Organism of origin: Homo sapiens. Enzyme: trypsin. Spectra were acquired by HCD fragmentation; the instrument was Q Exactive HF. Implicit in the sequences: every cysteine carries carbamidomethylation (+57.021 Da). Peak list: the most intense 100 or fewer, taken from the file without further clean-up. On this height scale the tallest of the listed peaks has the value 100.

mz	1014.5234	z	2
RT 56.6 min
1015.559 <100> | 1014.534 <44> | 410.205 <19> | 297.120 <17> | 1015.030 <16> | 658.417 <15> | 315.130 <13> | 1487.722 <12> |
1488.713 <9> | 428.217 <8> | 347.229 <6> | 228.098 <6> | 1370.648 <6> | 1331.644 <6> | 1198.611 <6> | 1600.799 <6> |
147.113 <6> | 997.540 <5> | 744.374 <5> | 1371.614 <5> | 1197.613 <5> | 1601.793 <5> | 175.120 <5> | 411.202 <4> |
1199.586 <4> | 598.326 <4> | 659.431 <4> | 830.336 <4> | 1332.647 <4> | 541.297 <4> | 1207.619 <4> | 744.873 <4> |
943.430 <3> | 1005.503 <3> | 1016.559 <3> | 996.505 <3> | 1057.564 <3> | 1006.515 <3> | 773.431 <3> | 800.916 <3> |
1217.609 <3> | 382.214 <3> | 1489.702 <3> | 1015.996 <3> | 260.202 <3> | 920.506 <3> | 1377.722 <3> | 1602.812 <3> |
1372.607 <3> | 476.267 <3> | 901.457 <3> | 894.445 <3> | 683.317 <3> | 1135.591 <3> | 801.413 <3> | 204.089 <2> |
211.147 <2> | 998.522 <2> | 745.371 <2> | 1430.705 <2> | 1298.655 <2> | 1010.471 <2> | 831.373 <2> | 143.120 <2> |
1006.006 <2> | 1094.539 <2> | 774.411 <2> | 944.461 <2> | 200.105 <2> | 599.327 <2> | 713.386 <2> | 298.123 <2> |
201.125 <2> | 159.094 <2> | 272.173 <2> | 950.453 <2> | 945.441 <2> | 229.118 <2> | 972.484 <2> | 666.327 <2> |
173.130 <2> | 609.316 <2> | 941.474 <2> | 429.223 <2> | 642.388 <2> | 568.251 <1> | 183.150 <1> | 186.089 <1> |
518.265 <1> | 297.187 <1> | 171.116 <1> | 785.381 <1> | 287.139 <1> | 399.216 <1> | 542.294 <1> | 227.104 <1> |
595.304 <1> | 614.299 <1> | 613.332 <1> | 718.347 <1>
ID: [Formyl]-AGASIIGVNCHFDPTISLK
Confidence: 90%
Chemical formula: C89H142N24O28S | Cleavages seen: 14 of 18 | Source protein: Betaine--homocysteine S-methyltransferase 1 (BHMT, Q93088) | Residues: 208-226 | Taxon: Homo sapiens | Measured neutral mass: 2027.032 Da | Stretches of unproven order: A1-A3, P14-I16
Explained peaks: 147.113 is y1 | 173.130 is internal-SI-CO | 200.105 is a3 | 201.125 is internal-SI | 228.098 is b3 | 260.202 is y2 | 297.120 is b4-H2O | 298.123 is b4-H2O M+1 | 315.130 is b4 | 347.229 is y3 | 410.205 is b5-H2O | 428.217 is b5 | 429.223 is b5 M+1 | 541.297 is b6 | 598.326 is b7 | 599.327 is b7 M+1 | 658.417 is y6 | 666.327 is y11^2 | 744.374 is y13^2 | 744.873 is y13^2 M+1 | 745.371 is y13^2 M+2 | 773.431 is y7 | 800.916 is y14^2 | 801.413 is y14^2 M+1 | 920.506 is y8 | 941.474 is b18^2 | 1005.503 is precursor-H2O^2 | 1006.006 is precursor-H2O^2 M+1 | 1006.515 is precursor-H2O^2 M+2 | 1057.564 is y9 | 1199.586 is y10-H2O | 1217.609 is y10 | 1331.644 is y11 | 1332.647 is y11 M+1 | 1430.705 is y12 | 1487.722 is y13 | 1488.713 is y13 M+1 | 1600.799 is y14 | 1601.793 is y14 M+1